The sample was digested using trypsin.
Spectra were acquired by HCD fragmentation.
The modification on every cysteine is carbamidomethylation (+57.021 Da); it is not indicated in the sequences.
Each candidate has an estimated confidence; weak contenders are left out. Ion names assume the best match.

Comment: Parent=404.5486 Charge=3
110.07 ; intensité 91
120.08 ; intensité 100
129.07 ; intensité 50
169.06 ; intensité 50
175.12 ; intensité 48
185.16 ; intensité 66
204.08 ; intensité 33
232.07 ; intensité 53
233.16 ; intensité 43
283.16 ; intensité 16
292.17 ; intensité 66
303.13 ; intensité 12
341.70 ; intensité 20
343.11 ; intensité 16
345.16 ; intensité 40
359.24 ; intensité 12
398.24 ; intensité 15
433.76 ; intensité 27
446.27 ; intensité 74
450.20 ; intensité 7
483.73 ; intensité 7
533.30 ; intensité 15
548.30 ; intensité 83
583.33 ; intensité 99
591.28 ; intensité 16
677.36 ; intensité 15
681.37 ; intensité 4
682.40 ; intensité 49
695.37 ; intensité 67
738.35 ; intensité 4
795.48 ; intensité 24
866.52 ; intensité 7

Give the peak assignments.
imm H = 110.07, b2-NH3 = 169.06, y1 = 175.12, internal-CA-CO = 204.08, internal-CA = 232.07, y5-H2O++ = 283.16, y5++ = 292.17, y6++ = 341.70, internal-CAL = 345.16, y3 = 359.24, y7++ = 398.24, y8++ = 433.76, y4 = 446.27, y5 = 583.33, y6 = 682.40, y7 = 795.48, y8 = 866.52

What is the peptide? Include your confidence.
GQCALVHSALR
Reliability: 99%
Could also be: none close

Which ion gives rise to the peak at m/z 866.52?
m/z 866.52, ion y8, the last 8 residues (ALVHSALR), charge 1+.

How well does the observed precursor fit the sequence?
The error is -0.1 ppm, given a calculated m/z of 404.5486.

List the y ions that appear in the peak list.
y1, y3, y4, y5, y6, y7 and y8.

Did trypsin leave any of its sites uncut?
No site was missed.